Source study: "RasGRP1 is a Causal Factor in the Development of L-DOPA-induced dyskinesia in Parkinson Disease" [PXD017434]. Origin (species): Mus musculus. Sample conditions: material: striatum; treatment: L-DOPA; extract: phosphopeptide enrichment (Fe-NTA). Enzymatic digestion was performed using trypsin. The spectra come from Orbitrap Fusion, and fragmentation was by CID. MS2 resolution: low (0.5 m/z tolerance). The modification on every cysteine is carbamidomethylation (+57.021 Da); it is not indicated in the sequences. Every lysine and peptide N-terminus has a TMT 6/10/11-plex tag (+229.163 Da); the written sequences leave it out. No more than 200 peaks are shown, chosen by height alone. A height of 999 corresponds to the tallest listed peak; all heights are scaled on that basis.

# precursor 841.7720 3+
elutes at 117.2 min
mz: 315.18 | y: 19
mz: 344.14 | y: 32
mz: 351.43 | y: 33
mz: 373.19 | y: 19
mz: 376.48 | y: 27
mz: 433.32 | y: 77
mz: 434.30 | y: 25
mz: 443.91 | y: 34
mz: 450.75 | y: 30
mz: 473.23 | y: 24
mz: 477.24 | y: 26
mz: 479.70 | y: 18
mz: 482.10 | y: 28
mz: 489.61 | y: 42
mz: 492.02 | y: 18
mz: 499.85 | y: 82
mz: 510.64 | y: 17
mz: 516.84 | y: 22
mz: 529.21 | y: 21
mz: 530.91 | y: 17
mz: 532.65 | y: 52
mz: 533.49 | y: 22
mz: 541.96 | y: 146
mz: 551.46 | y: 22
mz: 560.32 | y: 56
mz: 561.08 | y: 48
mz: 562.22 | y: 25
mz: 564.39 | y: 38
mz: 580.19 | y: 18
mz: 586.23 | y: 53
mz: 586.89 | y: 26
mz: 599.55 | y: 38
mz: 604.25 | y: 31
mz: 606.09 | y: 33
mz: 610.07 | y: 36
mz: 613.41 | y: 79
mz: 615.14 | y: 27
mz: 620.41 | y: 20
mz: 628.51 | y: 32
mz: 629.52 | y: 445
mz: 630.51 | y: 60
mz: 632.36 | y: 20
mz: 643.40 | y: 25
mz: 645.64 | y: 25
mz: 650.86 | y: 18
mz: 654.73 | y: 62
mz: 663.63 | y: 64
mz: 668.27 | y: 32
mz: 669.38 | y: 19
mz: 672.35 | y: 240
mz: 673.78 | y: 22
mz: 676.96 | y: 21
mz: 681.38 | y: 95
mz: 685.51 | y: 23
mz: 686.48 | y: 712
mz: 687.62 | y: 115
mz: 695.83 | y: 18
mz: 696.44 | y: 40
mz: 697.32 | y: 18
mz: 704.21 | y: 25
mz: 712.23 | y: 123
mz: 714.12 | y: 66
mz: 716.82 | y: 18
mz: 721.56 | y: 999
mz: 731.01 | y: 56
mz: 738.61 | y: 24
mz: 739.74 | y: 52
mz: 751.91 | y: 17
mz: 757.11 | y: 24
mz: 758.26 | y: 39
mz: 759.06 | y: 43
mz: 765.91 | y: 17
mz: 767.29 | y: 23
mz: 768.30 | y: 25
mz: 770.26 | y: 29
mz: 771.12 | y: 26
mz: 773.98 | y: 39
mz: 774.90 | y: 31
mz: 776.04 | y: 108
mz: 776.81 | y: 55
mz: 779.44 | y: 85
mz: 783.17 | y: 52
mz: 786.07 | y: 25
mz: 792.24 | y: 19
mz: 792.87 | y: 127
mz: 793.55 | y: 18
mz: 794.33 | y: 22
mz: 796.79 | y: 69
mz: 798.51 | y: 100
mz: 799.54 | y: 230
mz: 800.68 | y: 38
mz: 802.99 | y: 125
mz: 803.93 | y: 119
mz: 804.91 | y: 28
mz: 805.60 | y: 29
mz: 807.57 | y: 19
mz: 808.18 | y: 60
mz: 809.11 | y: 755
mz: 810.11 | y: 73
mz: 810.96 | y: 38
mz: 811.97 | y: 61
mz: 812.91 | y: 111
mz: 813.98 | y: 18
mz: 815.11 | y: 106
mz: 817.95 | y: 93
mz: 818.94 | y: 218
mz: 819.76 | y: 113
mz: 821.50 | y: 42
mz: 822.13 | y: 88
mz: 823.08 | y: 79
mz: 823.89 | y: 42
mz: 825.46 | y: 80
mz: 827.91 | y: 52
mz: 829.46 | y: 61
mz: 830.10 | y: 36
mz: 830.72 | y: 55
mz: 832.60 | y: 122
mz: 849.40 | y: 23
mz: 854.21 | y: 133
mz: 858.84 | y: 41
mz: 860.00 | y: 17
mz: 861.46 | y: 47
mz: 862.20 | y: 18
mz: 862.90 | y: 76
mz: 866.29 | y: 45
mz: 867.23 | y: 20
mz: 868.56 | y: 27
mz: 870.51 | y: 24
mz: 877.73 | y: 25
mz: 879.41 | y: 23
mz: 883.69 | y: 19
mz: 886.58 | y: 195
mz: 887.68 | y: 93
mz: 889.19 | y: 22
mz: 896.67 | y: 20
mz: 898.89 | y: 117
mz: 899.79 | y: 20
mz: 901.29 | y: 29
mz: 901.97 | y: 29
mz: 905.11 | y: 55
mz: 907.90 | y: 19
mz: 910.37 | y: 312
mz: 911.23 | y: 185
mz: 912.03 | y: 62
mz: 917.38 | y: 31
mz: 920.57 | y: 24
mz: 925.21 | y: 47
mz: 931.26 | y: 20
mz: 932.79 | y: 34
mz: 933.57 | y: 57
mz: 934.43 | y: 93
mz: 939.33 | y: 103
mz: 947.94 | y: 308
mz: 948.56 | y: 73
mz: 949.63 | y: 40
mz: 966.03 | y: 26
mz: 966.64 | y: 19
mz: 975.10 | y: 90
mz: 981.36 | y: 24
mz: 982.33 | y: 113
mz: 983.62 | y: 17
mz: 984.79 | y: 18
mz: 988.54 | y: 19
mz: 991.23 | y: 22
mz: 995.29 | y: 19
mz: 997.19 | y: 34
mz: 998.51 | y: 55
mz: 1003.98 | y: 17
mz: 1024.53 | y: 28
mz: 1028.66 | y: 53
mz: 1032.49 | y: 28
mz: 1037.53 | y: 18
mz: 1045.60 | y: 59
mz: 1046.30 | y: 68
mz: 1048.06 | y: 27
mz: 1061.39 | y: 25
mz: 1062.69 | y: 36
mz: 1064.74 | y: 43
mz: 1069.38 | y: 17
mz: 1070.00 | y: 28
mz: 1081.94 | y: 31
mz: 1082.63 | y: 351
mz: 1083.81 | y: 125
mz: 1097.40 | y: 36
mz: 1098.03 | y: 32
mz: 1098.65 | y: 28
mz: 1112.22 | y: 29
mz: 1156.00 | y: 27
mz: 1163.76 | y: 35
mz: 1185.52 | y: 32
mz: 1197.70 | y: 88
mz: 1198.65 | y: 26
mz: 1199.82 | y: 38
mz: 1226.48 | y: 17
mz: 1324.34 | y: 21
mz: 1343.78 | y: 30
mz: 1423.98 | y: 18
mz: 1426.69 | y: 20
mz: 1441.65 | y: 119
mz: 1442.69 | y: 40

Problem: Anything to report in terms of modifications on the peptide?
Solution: Yes (phosphorylation on S3).

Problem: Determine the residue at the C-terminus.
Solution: The residue is lysine (K).

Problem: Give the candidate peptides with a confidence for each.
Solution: RMS[+79.9663]DAQVQTDPVSIGPVGK (high)

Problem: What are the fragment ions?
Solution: {"433.32": "y2", "629.52": "y4", "686.48": "y5", "799.54": "y6", "886.58": "y7", "1082.63": "y9", "541.96": "y9++", "1197.70": "y10", "998.51": "b6", "499.85": "b6++", "1441.65": "b10", "721.56": "b10++", "947.94": "b15++", "672.35": "b10-H3PO4++", "712.23": "b10-H2O++", "910.37": "b14-H2O++", "898.89": "b15-H3PO4++", "809.11": "precursor-H3PO4+++", "434.30": "y2 iso1", "630.51": "y4 iso1", "687.62": "y5 iso1", "800.68": "y6 iso1", "887.68": "y7 iso1", "1083.81": "y9 iso1", "1198.65": "y10 iso1", "1442.69": "b10 iso1"}

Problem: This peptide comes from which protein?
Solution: Breast carcinoma-amplified sequence 1 homolog (Bcas1, Q80YN3), residues 613 to 631.

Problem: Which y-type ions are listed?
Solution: y2, y4, y5, y6, y7, y9 and y10.

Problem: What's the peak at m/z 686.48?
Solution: m/z 686.48 corresponds to y5, i.e. the last 5 residues (GPVGK), charge 1+.